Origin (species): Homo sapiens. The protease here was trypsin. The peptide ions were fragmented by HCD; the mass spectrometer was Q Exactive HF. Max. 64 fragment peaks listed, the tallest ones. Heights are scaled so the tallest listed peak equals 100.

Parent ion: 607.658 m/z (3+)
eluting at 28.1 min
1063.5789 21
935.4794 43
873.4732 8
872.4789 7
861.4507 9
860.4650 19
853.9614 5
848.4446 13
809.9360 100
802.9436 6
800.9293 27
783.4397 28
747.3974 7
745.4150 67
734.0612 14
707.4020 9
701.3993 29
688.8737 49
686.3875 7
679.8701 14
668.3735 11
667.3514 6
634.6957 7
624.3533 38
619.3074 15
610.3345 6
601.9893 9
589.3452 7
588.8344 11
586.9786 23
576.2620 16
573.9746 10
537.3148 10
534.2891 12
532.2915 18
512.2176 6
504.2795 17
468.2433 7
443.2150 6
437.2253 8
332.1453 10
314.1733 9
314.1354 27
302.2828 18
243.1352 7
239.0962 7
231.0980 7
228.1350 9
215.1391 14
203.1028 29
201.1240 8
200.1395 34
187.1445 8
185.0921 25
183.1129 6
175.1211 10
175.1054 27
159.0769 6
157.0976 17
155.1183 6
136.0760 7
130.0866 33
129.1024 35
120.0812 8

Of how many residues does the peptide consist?
The peptide has 16 residues.

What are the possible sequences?
TTELEALKSTKDSLER 0.99

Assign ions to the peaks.
a2 = 175.1054, y1 = 175.1211, internal-SL-H2O = 183.1129, b2-H2O = 185.0921, internal-SL = 201.1240, b2 = 203.1028, internal-EL-CO = 215.1391, internal-TE = 231.0980, internal-EL = 243.1352, b3-H2O = 314.1354, internal-LEA = 314.1733, b3 = 332.1453, internal-ELEA = 443.2150, y8++ = 468.2433, y4 = 504.2795, y9++ = 532.2915, y15+++ = 573.9746, y10++ = 588.8344, parent-NH3+++ = 601.9893, y5 = 619.3074, y11++ = 624.3533, y12-H2O++ = 679.8701, y12++ = 688.8737, y13++ = 745.4150, y6 = 747.3974, y14-H2O++ = 800.9293, y14++ = 809.9360, y7 = 848.4446, y15++ = 860.4650, y8 = 935.4794, y9 = 1063.5789